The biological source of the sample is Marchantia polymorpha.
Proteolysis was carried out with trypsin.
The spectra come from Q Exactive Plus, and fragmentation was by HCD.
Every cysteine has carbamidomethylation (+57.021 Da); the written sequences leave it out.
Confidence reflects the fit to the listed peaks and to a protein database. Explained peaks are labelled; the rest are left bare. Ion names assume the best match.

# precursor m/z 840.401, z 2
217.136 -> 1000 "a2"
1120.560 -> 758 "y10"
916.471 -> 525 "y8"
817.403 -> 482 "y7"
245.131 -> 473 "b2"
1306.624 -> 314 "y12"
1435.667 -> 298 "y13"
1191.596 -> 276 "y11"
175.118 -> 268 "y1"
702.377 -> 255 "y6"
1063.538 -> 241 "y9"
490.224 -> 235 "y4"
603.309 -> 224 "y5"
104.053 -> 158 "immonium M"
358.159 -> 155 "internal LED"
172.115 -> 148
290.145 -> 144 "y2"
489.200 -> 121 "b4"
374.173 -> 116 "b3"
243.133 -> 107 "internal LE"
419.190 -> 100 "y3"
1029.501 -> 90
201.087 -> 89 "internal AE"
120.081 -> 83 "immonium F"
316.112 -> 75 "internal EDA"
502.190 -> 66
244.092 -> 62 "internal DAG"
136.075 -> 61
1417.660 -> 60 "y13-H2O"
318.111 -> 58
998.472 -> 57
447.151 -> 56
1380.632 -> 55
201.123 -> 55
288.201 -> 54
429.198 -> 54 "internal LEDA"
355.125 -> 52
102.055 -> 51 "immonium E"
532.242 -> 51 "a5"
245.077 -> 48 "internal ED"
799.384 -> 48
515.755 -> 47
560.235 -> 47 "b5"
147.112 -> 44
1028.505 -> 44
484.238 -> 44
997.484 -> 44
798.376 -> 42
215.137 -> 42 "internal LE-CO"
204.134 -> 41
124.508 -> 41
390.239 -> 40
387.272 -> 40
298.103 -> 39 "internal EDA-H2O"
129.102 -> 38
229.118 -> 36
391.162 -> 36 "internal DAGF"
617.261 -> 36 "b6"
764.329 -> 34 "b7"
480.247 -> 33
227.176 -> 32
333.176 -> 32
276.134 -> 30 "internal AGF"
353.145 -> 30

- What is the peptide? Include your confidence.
  1) MLEDAGFVDVLAEDR 0.99